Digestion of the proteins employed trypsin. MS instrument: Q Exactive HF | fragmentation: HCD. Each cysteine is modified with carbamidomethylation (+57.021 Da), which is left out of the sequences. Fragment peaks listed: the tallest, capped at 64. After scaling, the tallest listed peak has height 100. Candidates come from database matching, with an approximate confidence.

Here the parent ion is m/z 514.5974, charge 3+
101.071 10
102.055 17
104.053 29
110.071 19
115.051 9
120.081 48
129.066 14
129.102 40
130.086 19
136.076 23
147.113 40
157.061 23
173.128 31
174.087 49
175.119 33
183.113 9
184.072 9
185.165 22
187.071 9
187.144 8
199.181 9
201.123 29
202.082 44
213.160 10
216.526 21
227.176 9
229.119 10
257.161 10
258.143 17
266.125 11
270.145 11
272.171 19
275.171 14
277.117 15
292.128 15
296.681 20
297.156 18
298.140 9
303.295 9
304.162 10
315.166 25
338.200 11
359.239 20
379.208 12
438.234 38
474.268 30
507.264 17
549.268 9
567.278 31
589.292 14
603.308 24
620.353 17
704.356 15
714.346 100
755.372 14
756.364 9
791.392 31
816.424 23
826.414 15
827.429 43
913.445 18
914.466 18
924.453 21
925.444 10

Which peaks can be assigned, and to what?
175.119,y(1)
359.239,y(3)
474.268,y(4)
603.308,y(5)
704.356,y(6)
791.392,y(7)
379.208,b(3)
507.264,b(4)
620.353,b(5)
101.071,immonium Q
102.055,immonium E
104.053,immonium M
110.071,immonium H

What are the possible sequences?
  LQHQLMSTEDALR	99%
Probably mixed in: NSLFEYQK (2+, m/z 514.76): y(1) 147.113, b(2) 202.082, y(2) 275.171, b(3) 315.166, y(3) 438.234, y(4) 567.278, y(5) 714.346, y(6) 827.429, y(7) 914.466